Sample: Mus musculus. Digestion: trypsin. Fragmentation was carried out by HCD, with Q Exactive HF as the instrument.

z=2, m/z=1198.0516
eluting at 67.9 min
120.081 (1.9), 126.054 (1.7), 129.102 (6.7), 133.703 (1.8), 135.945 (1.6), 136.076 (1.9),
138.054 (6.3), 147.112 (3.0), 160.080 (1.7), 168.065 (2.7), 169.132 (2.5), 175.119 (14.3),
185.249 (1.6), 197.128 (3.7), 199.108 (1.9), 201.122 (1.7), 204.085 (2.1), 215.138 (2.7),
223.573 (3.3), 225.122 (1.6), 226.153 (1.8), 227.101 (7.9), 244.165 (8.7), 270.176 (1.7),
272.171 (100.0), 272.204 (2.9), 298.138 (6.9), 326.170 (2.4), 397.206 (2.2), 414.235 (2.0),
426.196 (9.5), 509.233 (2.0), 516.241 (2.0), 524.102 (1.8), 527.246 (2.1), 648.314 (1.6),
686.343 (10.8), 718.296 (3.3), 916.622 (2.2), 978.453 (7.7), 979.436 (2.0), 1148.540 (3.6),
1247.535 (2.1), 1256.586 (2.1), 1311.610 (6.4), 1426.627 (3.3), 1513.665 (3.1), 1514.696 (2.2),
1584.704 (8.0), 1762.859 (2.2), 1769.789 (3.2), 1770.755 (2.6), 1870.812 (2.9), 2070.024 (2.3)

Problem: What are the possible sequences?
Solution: VPEAQTGQASDYGLFLSDEDPR 99%

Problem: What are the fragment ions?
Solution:
120.081: Imm-F
136.076: Imm-Y
169.132: a2
175.119: y1
197.128: b2
199.108: int PE-CO
201.122: int LS
227.101: int PE
272.171: y2
298.138: int PEA
326.170: b3
397.206: b4
426.196: int PEAQ
516.241: y4
527.246: int PEAQT
718.296: y6
978.453: y8
1148.540: y10
1247.535: b12
1311.610: y11
1426.627: y12
1513.665: y13
1584.704: y14
1769.789: y16
1870.812: y17